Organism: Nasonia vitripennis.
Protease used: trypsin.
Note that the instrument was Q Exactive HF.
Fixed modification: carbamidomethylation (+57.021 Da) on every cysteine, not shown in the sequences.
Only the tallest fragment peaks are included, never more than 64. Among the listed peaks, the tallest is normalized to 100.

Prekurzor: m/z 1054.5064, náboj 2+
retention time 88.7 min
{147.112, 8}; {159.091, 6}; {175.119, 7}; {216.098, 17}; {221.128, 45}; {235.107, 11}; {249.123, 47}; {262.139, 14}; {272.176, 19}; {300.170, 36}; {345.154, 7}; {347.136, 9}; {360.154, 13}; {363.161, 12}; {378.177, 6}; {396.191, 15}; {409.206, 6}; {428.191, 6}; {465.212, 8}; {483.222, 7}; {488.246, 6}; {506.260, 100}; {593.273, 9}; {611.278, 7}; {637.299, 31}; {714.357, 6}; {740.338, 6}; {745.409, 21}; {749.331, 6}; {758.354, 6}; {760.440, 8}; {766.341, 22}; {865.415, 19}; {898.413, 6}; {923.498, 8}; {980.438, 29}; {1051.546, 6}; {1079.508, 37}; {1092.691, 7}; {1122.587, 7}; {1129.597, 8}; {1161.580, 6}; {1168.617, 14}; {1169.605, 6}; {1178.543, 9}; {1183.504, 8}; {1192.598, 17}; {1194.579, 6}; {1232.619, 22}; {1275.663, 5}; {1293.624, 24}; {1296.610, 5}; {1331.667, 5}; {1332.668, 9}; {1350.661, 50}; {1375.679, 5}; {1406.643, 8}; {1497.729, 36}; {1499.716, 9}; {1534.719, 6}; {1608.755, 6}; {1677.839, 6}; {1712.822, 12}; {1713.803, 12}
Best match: TFFSQFGTIVDVEMPFDK
Estimated confidence: near certain, 99%
Theoretical neutral mass: 2106.9972 Da | Matched intensity: 67% | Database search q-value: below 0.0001 | Order not shown by the fragments: T1-F2
Labelled peaks:
- 147.11: y1
- 216.10: SQ internal
- 221.13: a2
- 235.11: FS internal
- 249.12: b2
- 262.14: y2
- 360.15: PFD internal
- 378.18: b3-H2O
- 396.19: b3
- 409.21: y3
- 465.21: b4-H2O
- 483.22: b4
- 488.25: y4-H2O
- 506.26: y4
- 593.27: b5-H2O
- 611.28: b5
- 637.30: y5
- 740.34: b6-H2O
- 758.35: b6
- 766.34: y6
- 865.42: y7
- 898.41: b8-H2O
- 980.44: y8
- 1079.51: y9
- 1192.60: y10
- 1293.62: y11
- 1332.67: y12-H2O
- 1350.66: y12
- 1497.73: y13
- 1608.76: y14-NH3
- 1712.82: y15